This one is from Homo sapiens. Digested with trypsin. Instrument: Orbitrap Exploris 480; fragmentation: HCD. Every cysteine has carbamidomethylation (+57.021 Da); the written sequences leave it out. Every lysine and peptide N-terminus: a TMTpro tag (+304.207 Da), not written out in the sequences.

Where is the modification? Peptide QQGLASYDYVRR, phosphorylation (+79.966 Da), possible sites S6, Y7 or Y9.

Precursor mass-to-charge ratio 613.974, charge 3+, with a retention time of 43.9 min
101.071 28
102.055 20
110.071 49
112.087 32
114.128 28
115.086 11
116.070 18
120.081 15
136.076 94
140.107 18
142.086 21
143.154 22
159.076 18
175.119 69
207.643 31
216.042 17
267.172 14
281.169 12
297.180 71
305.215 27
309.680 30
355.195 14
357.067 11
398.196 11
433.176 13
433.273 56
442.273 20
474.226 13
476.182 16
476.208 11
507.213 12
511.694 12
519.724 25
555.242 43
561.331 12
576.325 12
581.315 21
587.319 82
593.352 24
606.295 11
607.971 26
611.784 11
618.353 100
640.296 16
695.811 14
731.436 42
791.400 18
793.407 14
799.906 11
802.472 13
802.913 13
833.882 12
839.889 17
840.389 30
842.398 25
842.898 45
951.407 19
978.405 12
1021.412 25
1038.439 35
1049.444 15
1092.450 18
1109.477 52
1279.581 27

The site is Y7: QQGLASY[+79.9663]DYVRR. y_6++ at 476.208 and y_6 at 951.407 can be matched with the modification on Y7, but not with it on S6. Y7 accounts for y_4++ at 297.180 and y_4 at 593.352, which Y9 cannot do.

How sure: almost certain, 99%
Fragment matches:
m/z 618.353: b_3
m/z 136.076: imm Y
m/z 297.180: y_4++
m/z 175.119: y_1
m/z 433.273: b_1
m/z 1109.477: y_8
m/z 555.242: y_8++
m/z 731.436: b_4
m/z 1038.439: y_7
m/z 112.087: imm R-NH3
m/z 101.071: imm Q
m/z 305.215: intact tag
m/z 1279.581: y_10
m/z 607.971: parent-H2O+++
m/z 519.724: y_7++
m/z 1021.412: y_7-NH3
m/z 593.352: y_4
m/z 581.315: parent-H3PO4+++
m/z 951.407: y_6
m/z 1092.450: y_8-NH3
m/z 159.076: int AS
m/z 216.042: imm Y(ph)
m/z 640.296: y_10++
m/z 695.811: y_11-NH3++
m/z 802.472: b_5
m/z 576.325: y_4-NH3
m/z 561.331: b_2
m/z 611.784: y_9++
m/z 476.208: y_6++